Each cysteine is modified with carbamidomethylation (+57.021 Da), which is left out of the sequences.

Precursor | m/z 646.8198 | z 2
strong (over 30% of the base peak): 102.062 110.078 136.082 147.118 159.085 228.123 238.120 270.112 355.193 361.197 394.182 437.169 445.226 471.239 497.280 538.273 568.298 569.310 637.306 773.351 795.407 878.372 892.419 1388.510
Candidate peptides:
#1 GETLPASVDFEK | 90%
Modified residues: none
Formula: C57H89N13O21
Calculated mass: 1291.6296 Da
Error: -3.5 ppm
Explained intensity: 44%
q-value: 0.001
Source protein: Ribosomal RNA small subunit methyltransferase E (F7218_06850, A0A7K1P1K3)
Protein's organism: Helicobacter pylori
Neutral mass: 1291.625 Da
Matched peaks:
* 270.112 = b(3)-18
* 892.419 = y(8)
* 147.118 = y(1)
* 538.273 = y(4)
* 637.306 = y(5)
* 795.407 = y(7)
* 159.085 = a(2)
* 569.310 = b(6)

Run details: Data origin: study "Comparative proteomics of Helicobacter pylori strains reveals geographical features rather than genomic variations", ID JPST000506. Experimental condition: organism: Helicobacter pylori. Digestion: trypsin.